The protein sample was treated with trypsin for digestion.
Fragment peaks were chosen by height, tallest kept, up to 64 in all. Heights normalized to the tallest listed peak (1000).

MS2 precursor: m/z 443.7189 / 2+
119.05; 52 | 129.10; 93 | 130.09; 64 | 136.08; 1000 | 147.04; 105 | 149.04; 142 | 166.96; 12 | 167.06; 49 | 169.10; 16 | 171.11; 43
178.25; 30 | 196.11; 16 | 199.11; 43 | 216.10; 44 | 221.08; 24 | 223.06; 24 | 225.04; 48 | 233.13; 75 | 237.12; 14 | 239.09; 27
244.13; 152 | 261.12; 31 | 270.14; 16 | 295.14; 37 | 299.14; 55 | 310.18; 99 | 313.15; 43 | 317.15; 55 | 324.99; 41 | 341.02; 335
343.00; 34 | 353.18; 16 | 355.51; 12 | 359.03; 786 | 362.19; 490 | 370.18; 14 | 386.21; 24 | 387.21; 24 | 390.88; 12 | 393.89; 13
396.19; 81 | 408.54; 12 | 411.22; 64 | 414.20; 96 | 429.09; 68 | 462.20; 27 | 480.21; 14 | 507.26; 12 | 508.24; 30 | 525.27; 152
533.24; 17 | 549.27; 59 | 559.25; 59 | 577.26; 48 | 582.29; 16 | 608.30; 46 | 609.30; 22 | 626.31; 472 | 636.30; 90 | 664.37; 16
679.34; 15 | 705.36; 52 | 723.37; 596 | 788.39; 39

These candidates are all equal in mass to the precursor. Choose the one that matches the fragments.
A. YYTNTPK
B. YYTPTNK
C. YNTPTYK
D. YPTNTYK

D fits best. Match counts for b and y ions: 2 for A, 2 for B, 5 for C and 8 for D.

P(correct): 99%
Fragment matches: y(2) = 310.18; y(3) = 411.22; y(4) = 525.27; y(5) = 626.31; y(6) = 723.37; y(6)^2 = 362.19; b(2) = 261.12; b(5) = 577.26; y(1)-18 = 129.10; y(1)-17 = 130.09; y(4)-18 = 507.26; y(4)-17 = 508.24; y(5)-18 = 608.30; y(6)-18 = 705.36; y(6)-18^2 = 353.18; b(5)-18 = 559.25; a(2) = 233.13; a(5) = 549.27; int(PT-28) = 171.11; int(PT) = 199.11; int(TN) = 216.10; int(PTN-18) = 295.14; int(TNT-18) = 299.14; int(PTN) = 313.15; int(TNT) = 317.15; int(PTNT) = 414.20; int(TNTY) = 480.21; Y immonium = 136.08